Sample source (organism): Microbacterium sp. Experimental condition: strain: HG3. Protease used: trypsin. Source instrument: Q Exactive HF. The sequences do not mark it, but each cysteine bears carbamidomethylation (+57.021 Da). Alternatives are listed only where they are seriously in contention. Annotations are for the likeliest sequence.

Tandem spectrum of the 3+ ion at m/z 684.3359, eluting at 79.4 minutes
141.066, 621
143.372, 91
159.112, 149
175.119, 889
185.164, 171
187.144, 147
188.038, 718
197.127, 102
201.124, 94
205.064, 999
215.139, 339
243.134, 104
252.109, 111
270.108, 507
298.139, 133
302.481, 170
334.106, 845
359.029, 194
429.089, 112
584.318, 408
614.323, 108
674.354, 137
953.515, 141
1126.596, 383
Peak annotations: y1 +R (175.119) | y4 +YFV (584.318) | y9 (1126.596) | y10 2+ +T (614.323) | b2 +GM[Oxidation] (205.064) | b3 +E (334.106) | b2-CH4SO (141.066) | b3-CH4SO (270.108) | int SL (201.124) | int EI-CO (215.139) | int EI (243.134)
Likeliest peptide: GM[Oxidation]EIVYDTASLRDYFVR - strong, 90%
PTMs: oxidation on M2; Theoretical neutral mass: 2049.9830 Da; Mass error: +1.4 ppm; Share of listed intensity explained: 69%; From protein: Carbamoyl phosphate synthase large chain (carB, A0AAJ5VEA5); Location: 721-737; Order taken from the database: G1-M2, I4-D7, A9-D13, Y14-V16